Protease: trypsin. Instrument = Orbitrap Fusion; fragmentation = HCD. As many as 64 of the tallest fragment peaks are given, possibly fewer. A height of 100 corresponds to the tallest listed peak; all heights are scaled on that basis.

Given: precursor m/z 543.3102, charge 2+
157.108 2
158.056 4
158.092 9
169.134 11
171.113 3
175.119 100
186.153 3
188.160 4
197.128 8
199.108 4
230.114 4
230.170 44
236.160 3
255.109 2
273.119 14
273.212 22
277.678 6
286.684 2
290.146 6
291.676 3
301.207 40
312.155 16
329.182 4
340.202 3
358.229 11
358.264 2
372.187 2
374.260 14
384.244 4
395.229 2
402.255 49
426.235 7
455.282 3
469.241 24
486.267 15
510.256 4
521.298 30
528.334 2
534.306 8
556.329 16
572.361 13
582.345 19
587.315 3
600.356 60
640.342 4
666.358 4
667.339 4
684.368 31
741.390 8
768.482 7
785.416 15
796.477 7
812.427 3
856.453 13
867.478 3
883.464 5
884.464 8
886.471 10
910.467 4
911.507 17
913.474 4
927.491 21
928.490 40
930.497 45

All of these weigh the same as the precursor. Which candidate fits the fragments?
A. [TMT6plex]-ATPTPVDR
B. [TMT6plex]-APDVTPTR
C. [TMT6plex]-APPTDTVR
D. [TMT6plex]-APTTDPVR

A - [TMT6plex]-ATPTPVDR. The b and y ions that match come to 11 for A, 4 for B, 5 for C and 8 for D.

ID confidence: firm
Peak assignments:
m/z 157.108: y1-H2O+
m/z 158.092: y1-NH3+
m/z 169.134: internal PV-CO
m/z 171.113: internal TP-CO
m/z 175.119: y1+
m/z 197.128: internal PV
m/z 199.108: internal TP
m/z 230.170: tag ion
m/z 273.119: y2-NH3+
m/z 273.212: a1+
m/z 290.146: y2+
m/z 301.207: b1+
m/z 312.155: internal PVD
m/z 372.187: y3-NH3+
m/z 374.260: a2+
m/z 384.244: b2-H2O+
m/z 395.229: internal PTPV
m/z 402.255: b2+
m/z 469.241: y4-NH3+
m/z 486.267: y4+
m/z 510.256: internal PTPVD
m/z 534.306: parent-H2O++
m/z 572.361: a4+
m/z 582.345: b4-H2O+
m/z 587.315: y5+
m/z 600.356: b4+
m/z 666.358: y6-H2O+
m/z 667.339: y6-NH3+
m/z 684.368: y6+
m/z 768.482: a6+
m/z 785.416: y7+
m/z 796.477: b6+
m/z 911.507: b7+